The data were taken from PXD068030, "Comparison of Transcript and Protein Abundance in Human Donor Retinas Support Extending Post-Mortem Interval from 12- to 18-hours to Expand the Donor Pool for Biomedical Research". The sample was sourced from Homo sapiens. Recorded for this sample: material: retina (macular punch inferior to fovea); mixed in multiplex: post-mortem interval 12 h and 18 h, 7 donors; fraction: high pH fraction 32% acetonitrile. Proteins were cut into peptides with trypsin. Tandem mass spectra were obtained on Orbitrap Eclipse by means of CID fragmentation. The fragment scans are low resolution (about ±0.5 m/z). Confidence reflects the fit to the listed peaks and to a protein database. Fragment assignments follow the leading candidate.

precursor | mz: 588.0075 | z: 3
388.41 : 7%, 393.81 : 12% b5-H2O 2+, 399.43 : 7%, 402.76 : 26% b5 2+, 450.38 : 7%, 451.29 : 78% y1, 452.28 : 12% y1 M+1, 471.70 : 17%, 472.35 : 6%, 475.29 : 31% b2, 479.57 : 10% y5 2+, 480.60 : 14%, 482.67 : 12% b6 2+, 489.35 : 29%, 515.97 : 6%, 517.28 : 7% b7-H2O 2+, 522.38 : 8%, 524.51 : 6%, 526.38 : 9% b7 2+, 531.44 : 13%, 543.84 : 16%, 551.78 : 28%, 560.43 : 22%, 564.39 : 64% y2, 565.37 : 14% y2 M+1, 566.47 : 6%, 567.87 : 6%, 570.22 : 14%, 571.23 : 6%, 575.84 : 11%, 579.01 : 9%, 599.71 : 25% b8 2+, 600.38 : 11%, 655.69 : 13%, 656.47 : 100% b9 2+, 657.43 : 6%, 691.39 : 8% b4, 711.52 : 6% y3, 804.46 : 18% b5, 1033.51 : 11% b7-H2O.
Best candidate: [TMTpro]-AVDTIC[Carbamidomethyl]SFLK[TMTpro] [confident, 99%]
PTMs: a TMTpro tag on the N-terminus, carbamidomethylation on C6 and a TMTpro tag on K10
Share of listed intensity explained: 62%